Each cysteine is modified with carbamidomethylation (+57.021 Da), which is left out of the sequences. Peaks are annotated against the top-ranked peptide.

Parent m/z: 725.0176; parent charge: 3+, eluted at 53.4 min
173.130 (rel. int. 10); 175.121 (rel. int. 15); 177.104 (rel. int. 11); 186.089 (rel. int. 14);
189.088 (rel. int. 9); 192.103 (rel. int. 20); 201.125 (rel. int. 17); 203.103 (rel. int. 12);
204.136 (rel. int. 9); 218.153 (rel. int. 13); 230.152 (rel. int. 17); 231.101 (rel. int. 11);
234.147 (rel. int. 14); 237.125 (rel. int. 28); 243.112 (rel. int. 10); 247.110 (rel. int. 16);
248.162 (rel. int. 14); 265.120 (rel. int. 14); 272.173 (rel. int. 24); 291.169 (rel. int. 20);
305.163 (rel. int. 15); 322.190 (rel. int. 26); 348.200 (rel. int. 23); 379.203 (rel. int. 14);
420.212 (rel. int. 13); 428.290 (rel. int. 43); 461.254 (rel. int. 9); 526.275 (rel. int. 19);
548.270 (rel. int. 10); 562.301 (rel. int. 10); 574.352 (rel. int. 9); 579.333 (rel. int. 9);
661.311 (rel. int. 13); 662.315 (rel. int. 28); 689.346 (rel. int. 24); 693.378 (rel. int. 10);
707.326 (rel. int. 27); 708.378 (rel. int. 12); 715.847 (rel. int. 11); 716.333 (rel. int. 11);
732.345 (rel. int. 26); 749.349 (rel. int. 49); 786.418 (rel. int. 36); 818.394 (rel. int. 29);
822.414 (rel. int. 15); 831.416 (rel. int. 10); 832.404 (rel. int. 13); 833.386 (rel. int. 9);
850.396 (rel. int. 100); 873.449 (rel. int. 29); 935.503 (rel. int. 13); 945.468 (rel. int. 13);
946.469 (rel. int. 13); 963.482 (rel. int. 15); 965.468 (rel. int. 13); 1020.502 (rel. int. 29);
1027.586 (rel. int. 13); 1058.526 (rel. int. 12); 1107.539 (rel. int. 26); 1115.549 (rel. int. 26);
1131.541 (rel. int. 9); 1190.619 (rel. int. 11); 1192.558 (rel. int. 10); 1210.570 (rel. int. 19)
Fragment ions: 204.14 is y2; 230.15 is b2; 291.17 is y3; 420.21 is y4; 548.27 is y5; 662.32 is y6; 689.35 is b7; 749.35 is y7; 818.39 is b8; 850.40 is y8; 945.47 is y9-18; 946.47 is y9-18 isotope; 963.48 is y9; 965.47 is b9; 1020.50 is y10; 1107.54 is y11; 1192.56 is b12-18; 1210.57 is b12
Assignment: TKSESGVEFTSGITSNQESGK, confident
Modifications: none | Calculated monoisotopic mass: 2172.0182 Da | Source protein: Voltage-dependent anion-selective channel protein 3 (101739703, A0A8R2APP9) | Taxon: Bombyx mori | Residues whose order the peaks leave open: T1-K2, S3-V7, G20-K21

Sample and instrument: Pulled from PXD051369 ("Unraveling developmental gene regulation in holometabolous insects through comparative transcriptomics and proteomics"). The sample was taken from Bombyx mori. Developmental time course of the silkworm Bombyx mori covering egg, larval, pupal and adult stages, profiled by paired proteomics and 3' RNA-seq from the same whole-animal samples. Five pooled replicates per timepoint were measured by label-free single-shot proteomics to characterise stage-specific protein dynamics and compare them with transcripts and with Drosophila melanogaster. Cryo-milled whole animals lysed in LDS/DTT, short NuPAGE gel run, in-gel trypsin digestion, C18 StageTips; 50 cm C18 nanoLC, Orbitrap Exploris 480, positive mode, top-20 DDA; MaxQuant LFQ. Sample details: material: whole animal; time: egg, freshly laid (white); stage: egg. Proteins were proteolysed with trypsin. The peptide ions were fragmented by HCD; the mass spectrometer was Orbitrap Exploris 480.